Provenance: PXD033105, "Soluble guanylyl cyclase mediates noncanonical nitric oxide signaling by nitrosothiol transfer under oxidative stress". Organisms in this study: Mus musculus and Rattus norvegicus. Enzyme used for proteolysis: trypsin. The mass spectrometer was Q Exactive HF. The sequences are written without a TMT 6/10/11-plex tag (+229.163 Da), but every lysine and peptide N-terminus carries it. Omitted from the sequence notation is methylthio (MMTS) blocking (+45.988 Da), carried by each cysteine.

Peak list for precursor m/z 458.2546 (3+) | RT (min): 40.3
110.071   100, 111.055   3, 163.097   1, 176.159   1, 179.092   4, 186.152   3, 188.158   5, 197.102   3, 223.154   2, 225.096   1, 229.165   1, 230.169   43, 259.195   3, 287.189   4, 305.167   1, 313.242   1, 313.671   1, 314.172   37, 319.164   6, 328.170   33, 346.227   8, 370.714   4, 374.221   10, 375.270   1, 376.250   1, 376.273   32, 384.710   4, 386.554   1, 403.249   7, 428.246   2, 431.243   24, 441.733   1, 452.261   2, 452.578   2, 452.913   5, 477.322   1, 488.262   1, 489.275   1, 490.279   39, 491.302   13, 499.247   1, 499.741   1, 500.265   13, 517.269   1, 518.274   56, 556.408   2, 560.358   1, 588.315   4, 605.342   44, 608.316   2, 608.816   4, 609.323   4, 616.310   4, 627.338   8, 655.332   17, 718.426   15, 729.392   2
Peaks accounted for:
mz,ion
376.273,y1 +K
491.302,y2 +D
605.342,y3 +N
718.426,y4 +L
428.246,y5 2+ +H
287.189,b1 +G
374.221,b2 +S
431.243,b3 +G
518.274,b4 +S
655.332,b5 +H
328.170,b5 2+
384.710,b6 2+ +L
441.733,b7 2+ +N
499.247,b8 2+ +D
588.315,y3-NH3
319.164,b5-H2O 2+
259.195,a1
346.227,a2
403.249,a3
490.279,a4
627.338,a5
452.578,precursor-NH3 3+
197.102,internal SH-CO
225.096,internal SH
110.071,Imm-H
230.169,whole tag
What it could be:
1. GSGSHLNDK, probability 0.99
Modified residues: only the fixed ones | Molecular formula: C52[13C]8H99N15[15N]2O19 | Calculated monoisotopic mass: 1371.7512 Da | Explained intensity: 81% | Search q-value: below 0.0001 | From protein: Basigin (Bsg, P26453) | Species: Rattus norvegicus | Observed mass: 1371.742 Da | Residues whose order the peaks leave open: none